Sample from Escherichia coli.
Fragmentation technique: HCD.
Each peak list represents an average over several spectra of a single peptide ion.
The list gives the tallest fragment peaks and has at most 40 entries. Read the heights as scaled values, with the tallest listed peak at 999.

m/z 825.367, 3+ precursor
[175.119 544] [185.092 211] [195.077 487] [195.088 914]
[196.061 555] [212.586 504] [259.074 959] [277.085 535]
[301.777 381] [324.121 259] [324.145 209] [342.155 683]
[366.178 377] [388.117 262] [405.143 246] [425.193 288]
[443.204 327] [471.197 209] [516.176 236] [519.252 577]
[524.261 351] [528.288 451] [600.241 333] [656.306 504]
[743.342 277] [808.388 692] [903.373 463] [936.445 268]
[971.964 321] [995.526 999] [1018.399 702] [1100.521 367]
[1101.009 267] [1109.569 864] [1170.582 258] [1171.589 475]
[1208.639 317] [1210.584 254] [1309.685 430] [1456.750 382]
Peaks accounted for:
519.25,y5
656.31,y6 +H
743.34,y7 +S
903.37,y8 +C(cam)
1018.40,y9 +D
259.07,b2 +E(pyro)M(ox)
388.12,b3 +E
516.18,b4 +Q
1210.58,b11
195.08,b2-CH4SO
324.12,b3-CH4SO
405.14,int(M(ox)EQ)
ID: E(pyro)M(ox)EQAGLRPSLM(ox)VDC(cam)SHGNSNK
Estimated confidence: 0.90
Modified residues: cyclisation to pyroglutamate on E1, oxidation on M2, oxidation on M12 and carbamidomethylation on C15
Elemental formula: C98H160N32O37S3
Monoisotopic mass: 2473.0784 Da
Explained intensity: 29%
Bonds covered: 9 of 21
Protein: Phospho-2-dehydro-3-deoxyheptonate aldolase, Tyr-sensitive (aroF, P00888)
Location: 253-274
Protein's organism: Escherichia coli